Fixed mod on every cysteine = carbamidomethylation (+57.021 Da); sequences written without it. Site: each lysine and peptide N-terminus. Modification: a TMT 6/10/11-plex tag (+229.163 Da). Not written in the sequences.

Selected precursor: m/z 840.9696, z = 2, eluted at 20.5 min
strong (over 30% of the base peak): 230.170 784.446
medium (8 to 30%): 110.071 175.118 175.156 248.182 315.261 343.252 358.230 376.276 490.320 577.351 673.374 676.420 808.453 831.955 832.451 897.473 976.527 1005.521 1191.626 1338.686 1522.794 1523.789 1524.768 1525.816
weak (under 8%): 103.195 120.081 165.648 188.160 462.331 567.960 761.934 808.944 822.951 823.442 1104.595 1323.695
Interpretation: LFSQGQDVSNK (very strong)
Modifications: only the fixed ones
Elemental formula: C68[13C]8H123N17[15N]2O23
Monoisotopic mass: 1679.9248 Da
Precursor error: -0.1 ppm
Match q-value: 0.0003
Peak assignments: 376.276 = y1 +K; 676.420 = y4 +VSN; 976.527 = y7 +GQD; 1338.686 = y10 +FSQ; 343.252 = b1 +L; 490.320 = b2 +F; 577.351 = b3 +S; 1005.521 = b7; 1104.595 = b8 +V; 1191.626 = b9 +S; 315.261 = a1; 462.331 = a2; 831.955 = p-18^2; 832.451 = p-17^2; 120.081 = imm F; 230.170 = whole tag

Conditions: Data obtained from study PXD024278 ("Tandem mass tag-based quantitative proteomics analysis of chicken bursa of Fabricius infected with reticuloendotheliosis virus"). The specimen is from Gallus gallus. The sample: strain: specific-pathogen-free chicken; material: bursa of Fabricius; fraction: 5. Enzyme: trypsin. Data were collected with HCD fragmentation on Q Exactive Plus.